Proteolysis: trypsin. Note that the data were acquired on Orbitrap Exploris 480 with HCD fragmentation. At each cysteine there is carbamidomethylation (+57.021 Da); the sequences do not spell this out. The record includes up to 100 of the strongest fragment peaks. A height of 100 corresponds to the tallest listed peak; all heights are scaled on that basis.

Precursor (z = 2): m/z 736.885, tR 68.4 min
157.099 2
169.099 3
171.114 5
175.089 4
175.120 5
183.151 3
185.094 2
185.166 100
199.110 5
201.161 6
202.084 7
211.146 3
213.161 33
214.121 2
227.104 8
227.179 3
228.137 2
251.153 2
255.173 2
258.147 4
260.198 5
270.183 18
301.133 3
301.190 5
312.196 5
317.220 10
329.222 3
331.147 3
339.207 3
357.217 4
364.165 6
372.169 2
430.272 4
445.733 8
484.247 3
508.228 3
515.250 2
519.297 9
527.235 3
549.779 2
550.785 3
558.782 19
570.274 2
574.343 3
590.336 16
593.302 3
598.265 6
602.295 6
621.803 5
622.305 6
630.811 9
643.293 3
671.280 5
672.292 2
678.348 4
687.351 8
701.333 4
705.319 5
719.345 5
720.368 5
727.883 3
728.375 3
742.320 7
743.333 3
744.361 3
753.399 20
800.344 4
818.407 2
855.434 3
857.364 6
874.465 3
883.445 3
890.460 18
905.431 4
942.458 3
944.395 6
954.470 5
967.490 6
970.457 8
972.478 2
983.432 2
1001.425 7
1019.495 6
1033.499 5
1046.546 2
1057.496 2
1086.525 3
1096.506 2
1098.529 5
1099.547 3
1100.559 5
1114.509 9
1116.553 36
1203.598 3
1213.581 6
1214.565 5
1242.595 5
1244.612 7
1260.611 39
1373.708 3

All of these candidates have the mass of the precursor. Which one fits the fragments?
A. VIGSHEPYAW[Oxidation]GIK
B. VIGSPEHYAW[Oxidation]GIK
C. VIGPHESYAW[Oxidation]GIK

B.

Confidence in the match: fairly high, 90%
Labelled peaks:
157.099: int. SP-CO
171.114: int. IG
185.094: int. SP
185.166: a2
199.110: int. PE-CO
213.161: b2
227.104: int. PE
258.147: int. IGS
260.198: y2
270.183: b3
301.133: int. HY
317.220: y3
329.222: a4
339.207: b4-H2O
357.217: b4
364.165: int. PEH
372.169: int. HYA
445.733: y7^2
519.297: y4
549.779: y9-H2O^2
558.782: y9^2
590.336: y5
593.302: y10-H2O^2
598.265: int. PEHYA
602.295: y10^2
621.803: y11-H2O^2
622.305: y11-NH3^2
630.811: y11^2
678.348: y12-H2O^2
687.351: y12^2
720.368: b7
727.883: precursor-H2O^2
728.375: precursor-NH3^2
753.399: y6
800.344: int. PEHYAW[Oxidation]
883.445: b8
890.460: y7
954.470: b9
1019.495: y8
1098.529: y9-H2O
1099.547: y9-NH3
1116.553: y9
1203.598: y10
1213.581: b11
1242.595: y11-H2O
1260.611: y11
1373.708: y12